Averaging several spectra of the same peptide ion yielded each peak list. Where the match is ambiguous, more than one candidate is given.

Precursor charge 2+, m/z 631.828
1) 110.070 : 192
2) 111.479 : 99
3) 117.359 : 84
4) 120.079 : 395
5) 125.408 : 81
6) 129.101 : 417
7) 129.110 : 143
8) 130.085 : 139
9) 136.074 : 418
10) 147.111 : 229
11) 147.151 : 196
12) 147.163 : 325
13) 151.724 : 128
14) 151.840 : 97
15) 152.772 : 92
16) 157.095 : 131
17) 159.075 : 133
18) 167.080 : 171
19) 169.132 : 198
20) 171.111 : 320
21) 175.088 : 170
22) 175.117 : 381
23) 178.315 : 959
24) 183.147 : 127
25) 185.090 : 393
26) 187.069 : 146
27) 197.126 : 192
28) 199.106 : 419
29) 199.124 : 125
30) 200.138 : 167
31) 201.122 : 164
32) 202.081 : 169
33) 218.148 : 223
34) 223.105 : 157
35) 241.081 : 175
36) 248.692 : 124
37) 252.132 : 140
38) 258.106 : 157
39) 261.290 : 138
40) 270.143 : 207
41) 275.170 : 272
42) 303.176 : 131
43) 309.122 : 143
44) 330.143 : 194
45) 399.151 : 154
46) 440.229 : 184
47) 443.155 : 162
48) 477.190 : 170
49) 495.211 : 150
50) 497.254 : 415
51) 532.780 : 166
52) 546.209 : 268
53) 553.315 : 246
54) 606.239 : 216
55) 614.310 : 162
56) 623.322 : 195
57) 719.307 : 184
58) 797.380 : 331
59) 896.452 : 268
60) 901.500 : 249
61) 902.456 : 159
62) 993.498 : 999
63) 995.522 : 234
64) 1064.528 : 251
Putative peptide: TPAPVEDIHGAR - 99%
Calculated mass: 1261.6415 Da | Explained intensity: 35% | Bond coverage: 8 of 11 | Species: Escherichia coli | Residues the ladder does not order: T1-P2, E6-D7, G10-A11
Peak labels:
993.498,y9
199.106,b2
497.254,y9²⁺
175.117,y1
797.380,y7
171.111,a2
896.452,y8
1064.528,y10
553.315,y5
270.143,b3
623.322,precursor-NH3²⁺
110.070,imm H
440.229,y4
532.780,y10²⁺
495.211,int(EDIH)
129.110,imm R
252.132,b3-H2O
303.176,y3

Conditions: The material is from Escherichia coli. Fragmentation: HCD.